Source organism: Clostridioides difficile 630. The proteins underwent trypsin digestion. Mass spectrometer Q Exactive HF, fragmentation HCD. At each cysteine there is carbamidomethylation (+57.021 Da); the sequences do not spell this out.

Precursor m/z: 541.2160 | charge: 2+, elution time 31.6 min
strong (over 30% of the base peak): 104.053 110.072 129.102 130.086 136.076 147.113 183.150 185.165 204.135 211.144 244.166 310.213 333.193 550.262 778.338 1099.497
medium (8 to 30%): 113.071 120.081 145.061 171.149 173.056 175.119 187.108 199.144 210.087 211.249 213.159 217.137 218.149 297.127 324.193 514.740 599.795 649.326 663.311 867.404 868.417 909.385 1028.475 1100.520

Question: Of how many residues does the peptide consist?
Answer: The peptide has 9 residues.

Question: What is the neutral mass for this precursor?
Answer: By the relation M = (m/z − 1.00728) × 2, M is 1080.417 Da.

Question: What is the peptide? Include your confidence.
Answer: {"DGMDDNTWK": 0.99}

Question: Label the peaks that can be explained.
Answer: 147.113: y1; 333.193: y2; 663.311: y5; 778.338: y6; 909.385: y7; 173.056: b2; 129.102: y1-H2O; 130.086: y1-NH3; 145.061: a2; 104.053: immonium M

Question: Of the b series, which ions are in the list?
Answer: b2.